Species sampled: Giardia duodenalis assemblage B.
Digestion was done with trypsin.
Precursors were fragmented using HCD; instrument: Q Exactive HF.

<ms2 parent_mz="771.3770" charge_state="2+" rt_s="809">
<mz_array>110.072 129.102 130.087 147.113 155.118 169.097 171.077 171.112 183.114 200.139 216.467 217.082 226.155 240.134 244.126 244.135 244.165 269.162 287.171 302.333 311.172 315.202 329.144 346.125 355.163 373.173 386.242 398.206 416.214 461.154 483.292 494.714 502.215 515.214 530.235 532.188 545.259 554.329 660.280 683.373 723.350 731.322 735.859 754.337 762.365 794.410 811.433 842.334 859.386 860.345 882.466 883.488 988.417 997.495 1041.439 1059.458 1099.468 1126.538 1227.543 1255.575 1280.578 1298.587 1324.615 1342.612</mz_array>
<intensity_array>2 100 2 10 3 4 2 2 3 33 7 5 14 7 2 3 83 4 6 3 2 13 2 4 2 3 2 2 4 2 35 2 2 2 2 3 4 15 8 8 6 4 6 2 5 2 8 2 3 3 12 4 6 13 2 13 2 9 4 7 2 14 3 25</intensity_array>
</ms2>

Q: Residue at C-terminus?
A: Lysine (K)

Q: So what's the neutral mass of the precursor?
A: 1540.739 Da, where the mass equals 2 times (m/z − 1.00728).

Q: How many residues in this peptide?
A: Residue count: 15.

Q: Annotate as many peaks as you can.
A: 147.113 is y1+, 244.165 is y2+, 315.202 is y3+, 386.242 is y4+, 483.292 is y5+, 554.329 is y6+, 683.373 is y7+, 811.433 is y8+, 882.466 is y9+, 997.495 is y10+, 1126.538 is y11+, 1255.575 is y12+, 1342.612 is y13+, 735.859 is y14++, 200.139 is b2+, 287.171 is b3+, 416.214 is b4+, 545.259 is b5+, 660.280 is b6+, 731.322 is b7+, 859.386 is b8+, 988.417 is b9+, 494.714 is b9++, 1059.458 is b10+, 530.235 is b10++, 1227.543 is b12+, 1298.587 is b13+, 129.102 is y1-H2O+, 130.087 is y1-NH3+, 226.155 is y2-H2O+, 794.410 is y8-NH3+, 183.114 is b2-NH3+, 269.162 is b3-H2O+, 398.206 is b4-H2O+, 1041.439 is b10-H2O+, 1280.578 is b13-H2O+, 762.365 is precursor-H2O++, 169.097 is internal AP, 217.082 is internal SE, 240.134 is internal APA, 311.172 is internal APAA, 329.144 is internal AQE, 346.125 is internal SEE, 461.154 is internal SEED

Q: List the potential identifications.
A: AKSEEDAQEAPAAPK
Posterior probability: 0.99